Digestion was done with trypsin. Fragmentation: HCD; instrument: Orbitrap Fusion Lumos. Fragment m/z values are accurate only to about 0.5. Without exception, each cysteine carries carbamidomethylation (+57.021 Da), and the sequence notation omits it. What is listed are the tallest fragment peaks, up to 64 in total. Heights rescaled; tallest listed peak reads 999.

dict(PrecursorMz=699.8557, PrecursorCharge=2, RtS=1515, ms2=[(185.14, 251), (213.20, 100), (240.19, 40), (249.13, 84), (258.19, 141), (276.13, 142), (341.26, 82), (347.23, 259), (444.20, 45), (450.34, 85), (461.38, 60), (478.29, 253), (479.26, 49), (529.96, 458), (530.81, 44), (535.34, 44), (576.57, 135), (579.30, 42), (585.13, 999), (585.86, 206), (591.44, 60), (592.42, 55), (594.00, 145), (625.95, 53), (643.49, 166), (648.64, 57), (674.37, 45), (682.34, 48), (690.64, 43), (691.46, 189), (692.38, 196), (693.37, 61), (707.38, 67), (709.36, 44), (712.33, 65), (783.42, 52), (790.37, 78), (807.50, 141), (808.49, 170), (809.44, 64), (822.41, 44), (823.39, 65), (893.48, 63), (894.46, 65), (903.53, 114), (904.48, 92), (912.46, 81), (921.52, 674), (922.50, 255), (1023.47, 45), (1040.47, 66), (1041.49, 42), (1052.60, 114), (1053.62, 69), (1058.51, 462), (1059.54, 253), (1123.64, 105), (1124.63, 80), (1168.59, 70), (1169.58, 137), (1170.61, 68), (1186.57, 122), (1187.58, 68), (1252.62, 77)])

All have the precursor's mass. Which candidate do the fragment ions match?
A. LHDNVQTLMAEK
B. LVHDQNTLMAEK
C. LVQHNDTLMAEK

Selected: C, LVQHNDTLMAEK. Matched b and y ions: 14 for A, 16 for B and 21 for C.

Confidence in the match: 99%
Peak annotations:
- y2, 276.13
- y3, 347.23
- y5, 591.44
- y6, 692.38
- y7, 807.50
- y8, 921.52
- y9, 1058.51
- y9^2, 529.96
- y10, 1186.57
- y10^2, 594.00
- y11^2, 643.49
- b2, 213.20
- b3, 341.26
- b6, 707.38
- b7, 808.49
- b9, 1052.60
- b10, 1123.64
- b11, 1252.62
- y2-H2O, 258.19
- y6-H2O, 674.37
- y9-H2O, 1040.47
- y10-H2O, 1168.59
- y10-NH3, 1169.58
- y10-H2O^2, 585.13
- b8-H2O, 903.53
- a2, 185.14
- a4, 450.34
- a8, 893.48
- y4 or b4, 478.29
- y6 iso1, 693.37
- b7 iso1, 809.44
- y8 iso1, 922.50
- b9 iso1, 1053.62
- y9 iso1, 1059.54
- b10 iso1, 1124.63
- y10-NH3 iso1, 1170.61
- y10 iso1, 1187.58